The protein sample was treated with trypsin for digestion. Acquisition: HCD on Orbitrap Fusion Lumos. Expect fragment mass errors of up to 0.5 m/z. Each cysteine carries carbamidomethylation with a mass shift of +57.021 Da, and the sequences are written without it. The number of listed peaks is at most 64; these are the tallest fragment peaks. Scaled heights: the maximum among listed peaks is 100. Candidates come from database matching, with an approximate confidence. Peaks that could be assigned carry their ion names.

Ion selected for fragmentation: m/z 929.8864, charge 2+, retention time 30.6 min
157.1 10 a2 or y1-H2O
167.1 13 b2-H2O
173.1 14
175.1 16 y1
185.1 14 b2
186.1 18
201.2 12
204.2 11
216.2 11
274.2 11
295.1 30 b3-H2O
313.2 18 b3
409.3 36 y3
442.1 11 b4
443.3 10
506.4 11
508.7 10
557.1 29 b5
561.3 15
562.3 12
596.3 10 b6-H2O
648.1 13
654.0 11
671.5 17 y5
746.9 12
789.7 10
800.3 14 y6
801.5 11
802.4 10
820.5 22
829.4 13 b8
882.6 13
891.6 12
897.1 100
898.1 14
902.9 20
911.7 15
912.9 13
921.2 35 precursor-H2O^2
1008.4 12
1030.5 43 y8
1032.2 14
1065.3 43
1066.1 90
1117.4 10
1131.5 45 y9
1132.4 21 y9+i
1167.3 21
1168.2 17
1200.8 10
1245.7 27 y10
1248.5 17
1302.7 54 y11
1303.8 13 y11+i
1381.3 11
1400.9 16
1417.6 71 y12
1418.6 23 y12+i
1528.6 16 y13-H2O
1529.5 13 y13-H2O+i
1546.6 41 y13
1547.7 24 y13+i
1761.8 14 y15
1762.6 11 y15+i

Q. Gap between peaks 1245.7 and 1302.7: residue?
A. Spacing 57.0 -> glycine (G), residue mass 57.0.

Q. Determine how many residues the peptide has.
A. Number of residues: 16.

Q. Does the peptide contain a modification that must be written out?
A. None.

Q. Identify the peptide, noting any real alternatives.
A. {"PSQEDGNTTEEFDSFR": 0.99}